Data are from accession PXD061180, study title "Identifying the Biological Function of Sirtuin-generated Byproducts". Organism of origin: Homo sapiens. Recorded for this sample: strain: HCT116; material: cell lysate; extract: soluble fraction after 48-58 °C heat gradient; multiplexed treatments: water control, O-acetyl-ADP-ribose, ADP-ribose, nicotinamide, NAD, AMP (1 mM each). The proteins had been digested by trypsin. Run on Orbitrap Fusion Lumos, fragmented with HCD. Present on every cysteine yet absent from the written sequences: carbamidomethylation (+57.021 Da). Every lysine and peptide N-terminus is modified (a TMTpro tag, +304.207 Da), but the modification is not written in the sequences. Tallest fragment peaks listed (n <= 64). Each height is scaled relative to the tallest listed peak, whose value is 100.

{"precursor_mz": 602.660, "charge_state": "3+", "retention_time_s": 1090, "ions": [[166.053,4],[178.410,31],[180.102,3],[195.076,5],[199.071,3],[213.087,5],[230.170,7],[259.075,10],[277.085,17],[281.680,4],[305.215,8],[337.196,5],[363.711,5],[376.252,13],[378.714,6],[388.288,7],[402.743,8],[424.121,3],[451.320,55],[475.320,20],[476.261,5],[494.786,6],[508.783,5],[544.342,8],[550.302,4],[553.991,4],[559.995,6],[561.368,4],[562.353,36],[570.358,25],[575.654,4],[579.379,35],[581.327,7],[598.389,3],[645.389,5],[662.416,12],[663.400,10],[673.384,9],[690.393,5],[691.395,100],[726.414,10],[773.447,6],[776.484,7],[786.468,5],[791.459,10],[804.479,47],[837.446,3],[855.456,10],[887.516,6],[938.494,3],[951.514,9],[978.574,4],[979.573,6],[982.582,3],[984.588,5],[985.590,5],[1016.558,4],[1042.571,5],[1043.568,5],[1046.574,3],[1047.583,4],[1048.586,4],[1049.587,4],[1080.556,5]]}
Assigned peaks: 451.32 (y1 +K), 579.38 (y2 +Q), 726.41 (y3 +M[+15.9949]), 363.71 (y3^2), 855.46 (y4 +E), 376.25 (b1 +A), 475.32 (b2 +V), 562.35 (b3 +S), 691.40 (b4 +E), 804.48 (b5 +I), 951.51 (b6 +M[+15.9949]), 1080.56 (b7 +E), 561.37 (y2-18), 281.68 (y2-17^2), 662.42 (y3-64), 791.46 (y4-64), 837.45 (y4-18), 938.49 (y5-64), 544.34 (b3-18), 673.38 (b4-18), 786.47 (b5-18), 887.52 (b6-64), 1016.56 (b7-64), 663.40 (a4), 776.48 (a5), 581.33 (parent-64^3), 259.08 (internal-M[+15.9949]E-18), 277.09 (internal-M[+15.9949]E), 424.12 (internal-M[+15.9949]EM[+15.9949]), 305.22 (whole tag)
Peptide matches:
1. AVSEIM[+15.9949]EM[+15.9949]QK - 99%
Modifications: oxidation on M6 and oxidation on M8
Monoisotopic mass: 1804.9560 Da
Backbone bonds with an ion: 9 of 9
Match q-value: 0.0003
Source protein: Isoform 4 of Inhibitor of nuclear factor kappa-B kinase-interacting protein (IKBIP, Q70UQ0-4)
Location: 314-323
Taxon: Homo sapiens
Neutral mass: 1804.958 Da
Order not shown by the fragments: none